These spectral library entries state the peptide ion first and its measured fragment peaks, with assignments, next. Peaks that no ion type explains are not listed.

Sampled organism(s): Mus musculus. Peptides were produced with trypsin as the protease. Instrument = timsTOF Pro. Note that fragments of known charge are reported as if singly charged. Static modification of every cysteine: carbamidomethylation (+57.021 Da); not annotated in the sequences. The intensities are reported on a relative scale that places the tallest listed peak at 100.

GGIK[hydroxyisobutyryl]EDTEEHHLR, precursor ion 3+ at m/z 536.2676
425.247 [2] [b4-NH3]
442.263 [1] [b4]
518.739 [2] [y8++]
562.319 [3] [y4]
574.759 [2] [y9-NH3++]
820.399 [1] [y6]
1165.527 [21] [y9]
1361.641 [3] [y10-H2O]
1379.661 [20] [y10]
1492.745 [7] [y11]
1606.786 [100] [precursor]
P(correct): 90%